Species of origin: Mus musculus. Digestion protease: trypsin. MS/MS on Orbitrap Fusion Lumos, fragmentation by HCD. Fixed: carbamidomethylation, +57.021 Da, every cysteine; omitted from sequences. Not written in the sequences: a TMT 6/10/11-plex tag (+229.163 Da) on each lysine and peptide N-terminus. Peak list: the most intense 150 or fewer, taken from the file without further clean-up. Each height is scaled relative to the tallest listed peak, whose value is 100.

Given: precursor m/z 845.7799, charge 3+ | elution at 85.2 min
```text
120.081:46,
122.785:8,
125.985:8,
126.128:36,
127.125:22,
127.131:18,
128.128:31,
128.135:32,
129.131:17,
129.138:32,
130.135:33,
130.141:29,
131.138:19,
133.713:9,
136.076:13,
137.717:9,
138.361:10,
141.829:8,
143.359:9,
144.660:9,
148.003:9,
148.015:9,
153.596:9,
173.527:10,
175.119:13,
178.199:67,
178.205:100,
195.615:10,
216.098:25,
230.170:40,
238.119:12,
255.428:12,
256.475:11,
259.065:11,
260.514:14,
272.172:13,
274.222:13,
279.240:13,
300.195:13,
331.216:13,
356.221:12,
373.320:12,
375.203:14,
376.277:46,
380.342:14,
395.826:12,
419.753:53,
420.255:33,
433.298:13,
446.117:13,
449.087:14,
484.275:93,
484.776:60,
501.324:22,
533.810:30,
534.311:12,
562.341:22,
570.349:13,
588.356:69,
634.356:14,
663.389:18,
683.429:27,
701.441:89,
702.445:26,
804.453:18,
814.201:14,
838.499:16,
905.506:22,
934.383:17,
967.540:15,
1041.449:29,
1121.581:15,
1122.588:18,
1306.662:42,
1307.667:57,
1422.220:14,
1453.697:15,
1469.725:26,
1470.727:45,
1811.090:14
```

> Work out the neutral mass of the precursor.
The value is 2534.318 Da, the product of (m/z − 1.00728) and 3.

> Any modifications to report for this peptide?
No, none.

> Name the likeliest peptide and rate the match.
{"TGLSIHEVYGQSETGISSATLR": "near certain, 99%"}

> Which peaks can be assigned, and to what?
484.275: b7^2+, 701.441: b5, 588.356: b4, 484.776: b7^2+ M+1, 1307.667: y13 M+1, 419.753: b6^2+, 1470.727: y14 M+1, 1306.662: y13, 230.170: intact tag, 126.128: reporter ion, 420.255: b6^2+ M+1, 130.135: reporter ion, 129.138: reporter ion, 128.135: reporter ion, 128.128: reporter ion, 533.810: b8^2+, 130.141: reporter ion, 683.429: b5-H2O, 1469.725: y14, 702.445: b5 M+1, 501.324: b3, 905.506: y9, 127.125: reporter ion, 131.138: reporter ion, 127.131: reporter ion, 804.453: y8, 1122.588: y11 M+1, 129.131: reporter ion, 838.499: b6, 1121.581: y11, 967.540: b7, 634.356: y6, 570.349: b4-H2O, 175.119: y1, 331.216: b1, 136.076: imm Y, 534.311: b8^2+ M+1

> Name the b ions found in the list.
b1, b3, b4, b5, b6, b7 and b8.

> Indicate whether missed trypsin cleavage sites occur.
No.

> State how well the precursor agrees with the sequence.
m/z (calc) = 845.7799; error = 0.0 ppm.

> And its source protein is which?
Acyl-coenzyme A synthetase ACSM1, mitochondrial (Acsm1, Q91VA0), residues 355 to 376.